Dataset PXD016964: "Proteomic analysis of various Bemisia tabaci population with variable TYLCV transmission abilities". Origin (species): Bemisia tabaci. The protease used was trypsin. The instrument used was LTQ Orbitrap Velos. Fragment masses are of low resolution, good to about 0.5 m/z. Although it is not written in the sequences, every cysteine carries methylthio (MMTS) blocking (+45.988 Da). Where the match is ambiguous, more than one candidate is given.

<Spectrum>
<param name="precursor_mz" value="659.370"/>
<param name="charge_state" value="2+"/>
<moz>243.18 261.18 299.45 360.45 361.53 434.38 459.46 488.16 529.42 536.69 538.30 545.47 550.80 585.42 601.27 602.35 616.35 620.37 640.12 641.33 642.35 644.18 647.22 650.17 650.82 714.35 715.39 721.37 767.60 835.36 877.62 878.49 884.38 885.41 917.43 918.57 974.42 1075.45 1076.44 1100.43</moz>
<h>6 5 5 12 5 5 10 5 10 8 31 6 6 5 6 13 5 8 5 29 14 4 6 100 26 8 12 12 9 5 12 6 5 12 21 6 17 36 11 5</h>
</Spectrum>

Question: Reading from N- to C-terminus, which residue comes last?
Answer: It is lysine (K).

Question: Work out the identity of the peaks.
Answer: b2 (243.18), y4 (434.38), y9(2+) (459.46), y11-H2O(2+) (529.42), y11(2+) (538.30), y6-H2O (602.35), y6 (620.37), prec-H2O(2+) (650.17), y7 (721.37), b9 (884.38), y9 (917.43), y9 iso1 (918.57), y10 (974.42), y11 (1075.45), y11 iso1 (1076.44)

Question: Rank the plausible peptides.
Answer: LETGPVTSVSLSK (confident)

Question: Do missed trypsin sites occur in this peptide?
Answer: Count: 0.

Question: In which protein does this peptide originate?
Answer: Pyruvate dehydrogenase E1 component subunit alpha (BEMITA_LOCUS9060, A0A7S5LJX1), residues 45 to 57.

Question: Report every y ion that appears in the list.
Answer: y4, y6, y7, y9, y10 and y11.

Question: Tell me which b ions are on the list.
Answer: b2 and b9.